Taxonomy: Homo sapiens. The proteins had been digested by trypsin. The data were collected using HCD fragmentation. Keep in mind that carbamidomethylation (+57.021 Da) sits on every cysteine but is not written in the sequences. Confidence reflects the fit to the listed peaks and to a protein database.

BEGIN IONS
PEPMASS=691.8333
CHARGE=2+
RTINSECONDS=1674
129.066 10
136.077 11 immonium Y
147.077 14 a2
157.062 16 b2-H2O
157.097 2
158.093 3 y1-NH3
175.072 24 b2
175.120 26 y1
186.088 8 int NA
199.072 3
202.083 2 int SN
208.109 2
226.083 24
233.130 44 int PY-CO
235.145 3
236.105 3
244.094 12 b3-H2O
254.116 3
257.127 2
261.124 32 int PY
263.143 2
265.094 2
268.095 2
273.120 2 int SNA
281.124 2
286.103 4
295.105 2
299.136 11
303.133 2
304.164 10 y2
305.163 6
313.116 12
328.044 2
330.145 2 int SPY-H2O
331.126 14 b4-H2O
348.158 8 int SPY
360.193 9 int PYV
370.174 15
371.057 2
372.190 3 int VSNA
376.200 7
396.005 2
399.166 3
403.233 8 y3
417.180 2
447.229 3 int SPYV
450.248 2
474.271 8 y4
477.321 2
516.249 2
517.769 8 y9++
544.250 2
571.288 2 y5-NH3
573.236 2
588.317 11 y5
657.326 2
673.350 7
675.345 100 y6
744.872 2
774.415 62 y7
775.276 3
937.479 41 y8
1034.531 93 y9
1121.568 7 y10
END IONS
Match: SSSSPYVSNAVQ(deam)R (0.99)
Mods: deamidation on Q12; Formula: C57H91N17O23; Bond coverage: 11 of 12; Source protein: Angiopoietin-2 (ANGPT2, O15123); Protein's organism: Homo sapiens; Neutral mass: 1381.652 Da; Order not shown by the fragments: none